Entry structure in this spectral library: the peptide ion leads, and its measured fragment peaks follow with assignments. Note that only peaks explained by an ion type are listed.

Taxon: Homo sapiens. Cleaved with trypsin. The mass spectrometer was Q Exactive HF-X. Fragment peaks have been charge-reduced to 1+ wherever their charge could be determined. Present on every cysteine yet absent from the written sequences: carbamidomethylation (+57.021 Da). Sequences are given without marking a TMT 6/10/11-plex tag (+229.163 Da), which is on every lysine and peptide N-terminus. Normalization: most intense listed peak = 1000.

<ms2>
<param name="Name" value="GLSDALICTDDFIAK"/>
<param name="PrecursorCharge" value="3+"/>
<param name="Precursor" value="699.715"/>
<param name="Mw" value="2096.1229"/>
<mzs>899.542 786.458 758.465 707.468 673.374 645.378 602.336 560.398 492.141 487.310 447.314 400.276 377.113 376.277 332.110 262.087 234.091 230.171 217.082 199.072 133.043 120.081</mzs>
<intensities>230 713 134 99 621 51 426 274 107 45 850 53 55 680 89 77 50 1000 56 42 191 767</intensities>
<ann>"b7+" "b6+" "a6+" "y4+" "b5+" "a5+" "b4+" "y3+" "internal CTDD" "b3+" "y2+" "b2+" "internal CTD" "y1+" "internal TDD" "internal CT" "internal CT-CO" "whole tag" "internal TD" "internal TD-H2O" "C(cam) immonium" "F immonium"</ann>
</ms2>
Assignment confidence: 0.99

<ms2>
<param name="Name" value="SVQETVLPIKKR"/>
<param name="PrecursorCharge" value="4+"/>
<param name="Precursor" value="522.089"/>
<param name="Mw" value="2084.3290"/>
<mzs>2085.338 1670.078 1653.052 1542.017 1524.002 1412.976 1311.927 1294.902 1212.859 1195.832 1099.774 1082.748 1002.722 873.490 855.481 845.495 774.422 756.410 746.426 673.374 645.378 544.331 516.335 416.272 388.277 317.203 230.171 201.124 175.119 173.129 102.055 101.071</mzs>
<intensities>547 24 98 112 35 265 207 32 427 88 1000 284 26 82 21 22 235 162 29 262 54 293 25 292 62 124 277 27 131 35 86 65</intensities>
<ann>"parent+" "y10+" "y10-NH3+" "y9+" "y9-H2O+" "y8+" "y7+" "y7-NH3+" "y6+" "y6-NH3+" "y5+" "y5-NH3+" "y4+" "b6+" "b6-H2O+" "a6+" "b5+" "b5-H2O+" "a5+" "b4+" "a4+" "b3+" "a3+" "b2+" "a2+" "b1+" "whole tag" "internal TV" "y1+" "internal TV-CO" "E immonium" "Q immonium"</ann>
</ms2>
Assignment confidence: 0.99

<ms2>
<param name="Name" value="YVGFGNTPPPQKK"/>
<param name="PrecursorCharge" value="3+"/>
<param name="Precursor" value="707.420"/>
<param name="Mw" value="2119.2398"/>
<mzs>1152.753 1055.701 968.507 958.648 940.511 867.459 839.463 753.415 696.392 668.400 549.326 492.303 474.296 393.235 376.277 365.240 230.171 136.076 120.081</mzs>
<intensities>751 822 85 512 155 337 56 199 210 66 200 188 56 294 251 127 1000 62 149</intensities>
<ann>"y6+" "y5+" "b7+" "y4+" "a7+" "b6+" "a6+" "b5+" "b4+" "a4+" "b3+" "b2+" "b2-H2O+" "b1+" "y1+" "a1+" "whole tag" "Y immonium" "F immonium"</ann>
</ms2>
Assignment confidence: 0.99